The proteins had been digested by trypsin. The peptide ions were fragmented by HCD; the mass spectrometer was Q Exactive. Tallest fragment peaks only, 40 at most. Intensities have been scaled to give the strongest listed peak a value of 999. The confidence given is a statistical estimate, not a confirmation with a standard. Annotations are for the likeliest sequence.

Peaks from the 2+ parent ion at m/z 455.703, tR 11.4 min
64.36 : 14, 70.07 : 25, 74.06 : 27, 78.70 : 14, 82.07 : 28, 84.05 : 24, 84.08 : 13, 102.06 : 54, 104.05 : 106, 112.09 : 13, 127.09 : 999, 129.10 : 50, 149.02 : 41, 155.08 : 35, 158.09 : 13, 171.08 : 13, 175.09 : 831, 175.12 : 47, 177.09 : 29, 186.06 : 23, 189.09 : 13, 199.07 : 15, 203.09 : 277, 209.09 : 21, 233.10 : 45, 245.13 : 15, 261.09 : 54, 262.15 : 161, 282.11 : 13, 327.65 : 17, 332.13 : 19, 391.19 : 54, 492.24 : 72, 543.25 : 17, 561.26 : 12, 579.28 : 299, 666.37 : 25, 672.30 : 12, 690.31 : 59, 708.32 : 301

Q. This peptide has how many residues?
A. Residues: 8.

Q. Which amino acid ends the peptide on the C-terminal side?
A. It is arginine (R).

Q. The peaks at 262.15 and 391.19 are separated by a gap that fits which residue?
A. They sit 129.04 apart, and that matches glutamate (E) (residue mass 129.04).

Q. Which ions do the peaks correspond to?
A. {"175.12": "y1+ +R", "262.15": "y2+ +S", "391.19": "y3+ +E", "492.24": "y4+ +T", "579.28": "y5+ +S", "708.32": "y6+ +E", "203.09": "b2+ +AM", "332.13": "b3+ +E", "158.09": "y1-NH3+", "245.13": "y2-NH3+", "561.26": "y5-H2O+", "690.31": "y6-H2O+", "175.09": "a2+", "171.08": "int(ST-H2O)", "189.09": "int(ST)", "233.10": "int(ME-CO)", "261.09": "int(ME)", "74.06": "immonium T", "84.05": "immonium E-H2O", "102.06": "immonium E", "104.05": "immonium M", "112.09": "immonium R-NH3"}

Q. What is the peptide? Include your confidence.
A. AMESTESR (prob. 0.99)